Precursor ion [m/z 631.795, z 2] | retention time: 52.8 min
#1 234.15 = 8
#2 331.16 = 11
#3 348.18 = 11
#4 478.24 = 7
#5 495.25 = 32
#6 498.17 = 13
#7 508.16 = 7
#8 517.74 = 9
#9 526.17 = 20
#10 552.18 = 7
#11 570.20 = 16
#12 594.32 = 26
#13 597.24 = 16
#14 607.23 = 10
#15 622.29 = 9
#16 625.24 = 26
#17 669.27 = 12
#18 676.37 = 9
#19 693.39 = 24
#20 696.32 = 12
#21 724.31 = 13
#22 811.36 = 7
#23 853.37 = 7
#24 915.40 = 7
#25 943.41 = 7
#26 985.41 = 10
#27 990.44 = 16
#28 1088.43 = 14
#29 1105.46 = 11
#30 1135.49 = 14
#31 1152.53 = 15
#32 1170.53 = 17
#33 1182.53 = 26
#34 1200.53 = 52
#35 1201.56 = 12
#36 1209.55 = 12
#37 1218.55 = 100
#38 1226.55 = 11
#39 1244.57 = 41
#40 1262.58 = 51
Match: LDTSEVVFNSK plus an aluminium ion in place of three protons (+23.958 Da), site not determined (0.90)
From protein: Galectin-7 (LGALS7, P47929)
Residues: 55-65
Taxon: Homo sapiens
Explained peaks:
234.15,y2
331.16,y3-NH3
348.18,y3
495.25,y4
517.74,y9^2
552.18,b5-H2O
570.20,b5
594.32,y5
669.27,b6
676.37,y6-NH3
693.39,y6
915.40,b8
1262.58,p

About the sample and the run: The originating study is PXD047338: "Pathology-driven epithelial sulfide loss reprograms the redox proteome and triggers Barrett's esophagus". The sample originates from Homo sapiens. The protease used was trypsin. Mass spectrometer used: timsTOF Pro 2.